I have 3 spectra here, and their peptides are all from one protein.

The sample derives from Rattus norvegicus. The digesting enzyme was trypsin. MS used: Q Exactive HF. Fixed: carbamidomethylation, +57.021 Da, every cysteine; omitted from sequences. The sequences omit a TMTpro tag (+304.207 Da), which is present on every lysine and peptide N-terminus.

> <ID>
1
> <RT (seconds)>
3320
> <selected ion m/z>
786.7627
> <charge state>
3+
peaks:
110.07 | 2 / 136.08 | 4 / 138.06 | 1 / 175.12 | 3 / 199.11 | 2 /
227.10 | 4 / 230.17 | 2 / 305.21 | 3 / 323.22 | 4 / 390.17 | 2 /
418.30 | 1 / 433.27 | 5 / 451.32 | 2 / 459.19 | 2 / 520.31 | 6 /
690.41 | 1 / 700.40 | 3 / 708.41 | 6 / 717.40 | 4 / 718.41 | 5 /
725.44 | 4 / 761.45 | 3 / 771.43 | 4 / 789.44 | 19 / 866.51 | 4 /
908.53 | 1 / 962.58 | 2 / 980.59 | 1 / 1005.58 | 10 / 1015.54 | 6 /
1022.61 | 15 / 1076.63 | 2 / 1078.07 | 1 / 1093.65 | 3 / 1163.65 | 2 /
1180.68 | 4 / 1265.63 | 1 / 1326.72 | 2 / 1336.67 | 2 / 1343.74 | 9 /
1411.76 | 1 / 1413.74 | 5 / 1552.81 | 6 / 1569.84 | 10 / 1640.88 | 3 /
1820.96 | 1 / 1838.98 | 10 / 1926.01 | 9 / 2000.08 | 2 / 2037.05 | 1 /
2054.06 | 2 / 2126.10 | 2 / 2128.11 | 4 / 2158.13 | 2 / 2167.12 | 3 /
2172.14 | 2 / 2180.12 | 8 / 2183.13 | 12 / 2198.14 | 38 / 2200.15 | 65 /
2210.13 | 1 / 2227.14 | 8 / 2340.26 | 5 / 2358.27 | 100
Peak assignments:
y1: 175.12
y6: 725.44
y9: 1022.61
y10: 1093.65
y11: 1180.68
y12: 1343.74
y14: 1569.84
y15: 1640.88
y17: 1838.98
y18: 1926.01
b1: 433.27
b2: 520.31
b4: 718.41
b5: 789.44
b7: 1015.54
b9: 1265.63
b10: 1336.67
b16: 2000.08
y6-NH3: 708.41
y8-NH3: 908.53
y9-NH3: 1005.58
y10-NH3: 1076.63
y11-NH3: 1163.65
y12-NH3: 1326.72
y14-NH3: 1552.81
y17-H2O: 1820.96
b4-H2O: 700.40
b5-H2O: 771.43
b18-NH3: 2167.12
a4: 690.41
a5: 761.45
p: 2358.27
int PEY: 390.17
Y immonium: 136.08
cleaved tag: 305.21
Peptide call: QSPTAPEYSAPSLPIRPSR, probability 99%

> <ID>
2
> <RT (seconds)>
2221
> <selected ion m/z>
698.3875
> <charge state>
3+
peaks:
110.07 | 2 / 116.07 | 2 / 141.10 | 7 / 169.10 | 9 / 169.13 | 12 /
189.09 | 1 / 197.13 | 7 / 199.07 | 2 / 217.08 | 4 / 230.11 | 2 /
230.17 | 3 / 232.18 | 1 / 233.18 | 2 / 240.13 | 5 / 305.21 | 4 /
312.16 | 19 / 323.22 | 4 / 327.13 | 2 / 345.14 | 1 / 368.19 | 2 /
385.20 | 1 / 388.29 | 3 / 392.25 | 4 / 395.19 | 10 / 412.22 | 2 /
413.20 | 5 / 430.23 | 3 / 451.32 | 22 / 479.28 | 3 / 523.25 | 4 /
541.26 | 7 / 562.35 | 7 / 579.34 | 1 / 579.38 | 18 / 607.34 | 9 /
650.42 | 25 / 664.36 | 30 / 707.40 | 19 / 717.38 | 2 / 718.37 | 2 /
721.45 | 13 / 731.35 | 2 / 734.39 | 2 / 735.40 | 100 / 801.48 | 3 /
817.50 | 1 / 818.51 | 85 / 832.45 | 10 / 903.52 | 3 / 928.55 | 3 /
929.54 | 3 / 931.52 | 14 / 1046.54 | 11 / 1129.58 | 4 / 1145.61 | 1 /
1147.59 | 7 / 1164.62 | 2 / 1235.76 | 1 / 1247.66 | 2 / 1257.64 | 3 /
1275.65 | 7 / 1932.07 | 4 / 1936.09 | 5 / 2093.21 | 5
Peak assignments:
y1: 451.32
y2: 579.38
y3: 650.42
y4: 721.45
y5: 818.51
b1: 392.25
b2: 479.28
b3: 607.34
b4: 664.36
b5: 735.40
b6: 832.45
b7: 931.52
b8: 1046.54
b9: 1147.59
b10: 1275.65
y2-NH3: 562.35
y5-NH3: 801.48
y6-NH3: 929.54
y8-NH3: 1145.61
b5-H2O: 717.38
b5-NH3: 718.37
b9-H2O: 1129.58
b10-H2O: 1257.64
a3: 579.34
a5: 707.40
a7: 903.52
a10: 1247.66
int AP-CO: 141.10
int AP: 169.10
int PV-CO: 169.13
int DT-CO: 189.09
int PV: 197.13
int DT-H2O: 199.07
int DT: 217.08
int TQ: 230.11
int PAA: 240.13
int PVD: 312.16
int DTQ-H2O: 327.13
int DTQ: 345.14
int QPAA: 368.19
int PVDT: 413.20
int PVDTQ: 541.26
cleaved tag: 305.21
Peptide call: SSQGAPVDTQPAAQK, probability 99%

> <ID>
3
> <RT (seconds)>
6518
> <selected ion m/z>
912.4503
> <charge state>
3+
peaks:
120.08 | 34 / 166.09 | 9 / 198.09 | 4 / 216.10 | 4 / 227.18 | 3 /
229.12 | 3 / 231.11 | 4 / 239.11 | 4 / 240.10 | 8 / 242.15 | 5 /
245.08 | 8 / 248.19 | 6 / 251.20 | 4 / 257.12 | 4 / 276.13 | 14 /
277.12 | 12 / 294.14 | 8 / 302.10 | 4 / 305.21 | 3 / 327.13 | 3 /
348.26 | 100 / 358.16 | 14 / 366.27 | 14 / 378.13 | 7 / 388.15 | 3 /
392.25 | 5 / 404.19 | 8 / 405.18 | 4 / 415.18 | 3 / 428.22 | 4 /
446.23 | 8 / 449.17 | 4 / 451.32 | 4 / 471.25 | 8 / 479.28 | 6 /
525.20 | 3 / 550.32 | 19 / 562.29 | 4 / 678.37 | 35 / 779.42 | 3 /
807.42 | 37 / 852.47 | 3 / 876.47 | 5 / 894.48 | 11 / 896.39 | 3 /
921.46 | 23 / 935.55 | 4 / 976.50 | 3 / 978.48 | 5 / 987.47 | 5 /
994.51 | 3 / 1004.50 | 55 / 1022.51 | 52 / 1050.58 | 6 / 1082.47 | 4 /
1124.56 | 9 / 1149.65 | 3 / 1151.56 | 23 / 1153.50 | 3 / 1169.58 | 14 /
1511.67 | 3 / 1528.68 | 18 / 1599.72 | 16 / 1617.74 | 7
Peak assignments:
y1: 166.09
y2: 294.14
b1: 392.25
b2: 479.28
b3: 550.32
b4: 678.37
b5: 807.42
b6: 921.46
b7: 1022.51
b8: 1169.58
b12: 1617.74
y2-H2O: 276.13
y2-NH3: 277.12
y3-H2O: 404.19
y3-NH3: 405.18
b7-H2O: 1004.50
b8-H2O: 1151.56
b11-H2O: 1528.68
b12-H2O: 1599.72
a5: 779.42
a7: 994.51
int NT-H2O: 198.09
int NT: 216.10
int LI: 227.18
int ID: 229.12
int LQ: 242.15
int DE: 245.08
int QQ: 257.12
int DDA: 302.10
int IDE: 358.16
int FDD: 378.13
int DDAL: 415.18
int FDDA: 449.17
int LIDE: 471.25
int FFDD: 525.20
F immonium: 120.08
cleaved tag: 305.21
Peptide call: SSAQENTFFDDALIDELLQQF, probability 99%

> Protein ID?
Synaptojanin-1 (Synj1, Q62910).